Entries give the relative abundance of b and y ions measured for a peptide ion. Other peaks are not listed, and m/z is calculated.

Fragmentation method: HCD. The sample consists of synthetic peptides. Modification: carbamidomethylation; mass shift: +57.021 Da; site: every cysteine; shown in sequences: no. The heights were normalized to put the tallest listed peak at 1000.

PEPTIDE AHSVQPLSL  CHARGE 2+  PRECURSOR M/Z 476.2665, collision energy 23
132.102 [210][y1] 209.103 [80][b2] 219.134 [870][y2] 262.135 [100][b5²⁺]
296.135 [30][b3] 310.661 [560][b6²⁺] 332.218 [10][y3] 367.203 [180][b7²⁺]
395.204 [50][b4] 410.719 [500][b8²⁺] 429.271 [310][y4] 523.262 [1000][b5]
620.315 [60][b6] 733.399 [680][b7] 820.431 [180][b8]

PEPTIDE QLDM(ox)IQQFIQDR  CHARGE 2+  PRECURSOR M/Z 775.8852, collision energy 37
175.119 [860][y1] 242.150 [220][b2] 290.146 [230][y2] 357.177 [170][b3]
418.204 [470][y3] 504.212 [90][b4] 531.289 [410][y4] 617.296 [40][b5]
678.357 [600][y5] 806.416 [670][y6] 934.474 [1000][y7] 1047.558 [440][y8]
1194.594 [30][y9] 1309.620 [70][y10]

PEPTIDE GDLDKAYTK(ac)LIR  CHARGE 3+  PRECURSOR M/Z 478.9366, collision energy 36
173.056 [170][b2] 175.119 [420][y1] 201.147 [30][y3²⁺] 288.203 [380][y2]
401.287 [780][y3] 517.821 [210][y8²⁺] 571.393 [550][y4] 575.335 [110][y9²⁺]
600.299 [150][b6] 672.440 [650][y5] 763.362 [40][b7] 835.504 [730][y6]
906.541 [1000][y7]

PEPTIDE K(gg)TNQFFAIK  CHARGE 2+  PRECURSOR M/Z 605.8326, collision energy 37
147.113 [1000][y1] 260.197 [440][y2] 331.234 [390][y3] 344.193 [110][b2]
367.185 [40][b5²⁺] 458.236 [90][b3] 478.302 [280][y4] 586.294 [170][b4]
625.371 [180][y5] 733.363 [210][b5] 753.429 [60][y6] 867.472 [220][y7]
880.431 [80][b6] 951.468 [130][b7] 968.520 [240][y8]

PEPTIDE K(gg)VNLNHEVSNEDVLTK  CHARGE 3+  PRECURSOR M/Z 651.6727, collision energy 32
147.113 [360][y1] 248.160 [650][y2] 342.214 [210][b2] 361.245 [360][y3]
410.725 [280][b6²⁺] 456.257 [90][b3] 460.313 [300][y4] 475.246 [430][b7²⁺]
524.780 [130][b8²⁺] 568.296 [50][b9²⁺] 569.341 [80][b4] 575.340 [100][y5]
625.318 [30][b10²⁺] 635.817 [300][y11²⁺] 683.383 [170][b5] 692.839 [150][y12²⁺]
704.383 [200][y6] 747.353 [370][b12²⁺] 749.381 [130][y13²⁺] 796.887 [120][b13²⁺]
806.402 [1000][y14²⁺] 818.425 [240][y7] 820.442 [90][b6] 855.936 [330][y15²⁺]
905.457 [930][y8] 949.485 [80][b7] 1004.526 [710][y9] 1048.553 [50][b8]
1133.568 [330][y10] 1270.627 [80][y11] 1493.698 [40][b12]

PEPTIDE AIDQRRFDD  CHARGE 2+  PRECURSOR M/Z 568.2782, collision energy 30
185.128 [80][b2] 249.072 [20][y2] 300.155 [20][b3] 354.675 [10][y5²⁺]
370.712 [40][b6²⁺] 418.704 [1000][y6²⁺] 444.246 [30][b7²⁺] 476.218 [70][y7²⁺]
501.759 [710][b8²⁺] 532.760 [10][y8²⁺] 552.241 [30][y4] 584.315 [10][b5]